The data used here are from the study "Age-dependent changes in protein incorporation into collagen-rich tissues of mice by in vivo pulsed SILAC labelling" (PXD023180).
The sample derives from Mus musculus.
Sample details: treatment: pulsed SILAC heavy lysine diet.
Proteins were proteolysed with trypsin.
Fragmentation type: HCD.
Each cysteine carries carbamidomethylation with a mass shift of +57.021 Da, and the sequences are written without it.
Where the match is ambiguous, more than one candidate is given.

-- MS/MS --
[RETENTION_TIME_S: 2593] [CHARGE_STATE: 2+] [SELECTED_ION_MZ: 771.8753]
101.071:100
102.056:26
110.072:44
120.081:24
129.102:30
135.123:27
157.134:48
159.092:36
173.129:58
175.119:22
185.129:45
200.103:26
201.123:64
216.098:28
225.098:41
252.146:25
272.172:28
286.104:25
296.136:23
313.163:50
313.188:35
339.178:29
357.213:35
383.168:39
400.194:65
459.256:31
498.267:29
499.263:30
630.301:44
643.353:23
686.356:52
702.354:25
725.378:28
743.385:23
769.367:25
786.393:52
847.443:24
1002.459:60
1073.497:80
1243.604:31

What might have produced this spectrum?
1) LAQSNGWGVMVSHR[Deamidated], 90%

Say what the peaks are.
  101.071 Imm-Q
  400.194 y3
  786.393 y7
  313.163 y2
  157.134 a2
  185.129 b2
  110.072 Imm-H
  630.301 y5
  383.168 y3-17
  159.092 Imm-W
  313.188 b3
  499.263 y4
  769.367 y7-17
  296.136 y2-17

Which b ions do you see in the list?
b2 and b3.